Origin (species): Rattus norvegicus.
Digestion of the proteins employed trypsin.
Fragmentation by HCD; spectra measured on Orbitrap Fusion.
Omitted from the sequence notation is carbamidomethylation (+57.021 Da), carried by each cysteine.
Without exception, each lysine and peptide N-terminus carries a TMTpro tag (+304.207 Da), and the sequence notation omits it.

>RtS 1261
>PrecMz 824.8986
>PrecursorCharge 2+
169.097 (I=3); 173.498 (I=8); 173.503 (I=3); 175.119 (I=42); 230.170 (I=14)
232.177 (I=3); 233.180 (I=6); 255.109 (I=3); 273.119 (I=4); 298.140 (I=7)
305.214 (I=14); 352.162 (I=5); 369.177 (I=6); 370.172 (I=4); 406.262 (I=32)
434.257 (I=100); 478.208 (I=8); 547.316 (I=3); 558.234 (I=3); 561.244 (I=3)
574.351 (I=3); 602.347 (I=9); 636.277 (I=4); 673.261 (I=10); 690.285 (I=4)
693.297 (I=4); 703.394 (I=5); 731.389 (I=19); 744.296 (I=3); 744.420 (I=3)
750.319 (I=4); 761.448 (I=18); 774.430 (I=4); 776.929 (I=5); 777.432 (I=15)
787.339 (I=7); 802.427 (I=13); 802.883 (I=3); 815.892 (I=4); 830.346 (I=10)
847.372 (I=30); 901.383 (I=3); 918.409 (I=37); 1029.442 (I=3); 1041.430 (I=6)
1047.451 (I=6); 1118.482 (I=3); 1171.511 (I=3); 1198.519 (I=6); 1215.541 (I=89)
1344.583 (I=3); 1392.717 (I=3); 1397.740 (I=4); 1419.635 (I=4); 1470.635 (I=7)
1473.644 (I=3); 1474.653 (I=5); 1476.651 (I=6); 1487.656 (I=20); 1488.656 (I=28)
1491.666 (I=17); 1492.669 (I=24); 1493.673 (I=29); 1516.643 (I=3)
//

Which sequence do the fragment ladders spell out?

The precursor, m/z 824.8986 with charge state 2+, has neutral mass 1647.783 Da.

y series (read from the C-terminus; start 19.018, water plus a proton):
y1 175.119: +156.101 = R
y 478.208: +303.089 = residues left unassigned
y 636.277: +158.069 = maybe A + S, or G + T; order not shown
y 693.297: +57.020 = G
y 750.319: +57.022 = G
y 847.372: +97.053 = P
y 918.409: +71.037 = A
y 1047.451: +129.042 = E
y 1118.482: +71.031 = A
y 1215.541: +97.059 = P
Subtracting the last y ion from MH+: 433.25 = E with the terminal +304.21

Reading the b ions from the N-terminus, with a proton (1.007) as the start:
b1 434.257: +433.250 = E with the terminal +304.21
b3 602.347: +168.090 = maybe A + P; order not shown
b4 731.389: +129.042 = E
b5 802.427: +71.038 = A

The steps fix EPAEAPGG[158.069 Da][303.089 Da]R, where a mass stands for residues that they leave open.

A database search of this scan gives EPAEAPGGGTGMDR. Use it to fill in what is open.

GT accounts for the 158.069 gap (calc. 158.069).
GMD accounts for the 303.089 gap (calc. 303.089).
Total: 1647.785 Da calculated, 1647.783 Da from the precursor.

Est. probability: 99%
Assigned peaks: 169.097 = internal-PA | 175.119 = y1+ | 273.119 = y2-NH3+ | 298.140 = internal-PAE | 305.214 = intact tag | 369.177 = internal-PAEA | 370.172 = internal-PGGGT | 406.262 = a1+ | 434.257 = b1+ | 478.208 = y4+ | 561.244 = y5-H2O+ | 574.351 = a3+ | 602.347 = b3+ | 636.277 = y6+ | 693.297 = y7+ | 703.394 = a4+ | 731.389 = b4+ | 750.319 = y8+ | 774.430 = a5+ | 802.427 = b5+ | 815.892 = parent-H2O++ | 830.346 = y9-NH3+ | 847.372 = y9+ | 901.383 = y10-NH3+ | 918.409 = y10+ | 1029.442 = y11-H2O+ | 1047.451 = y11+ | 1118.482 = y12+ | 1198.519 = y13-NH3+ | 1215.541 = y13+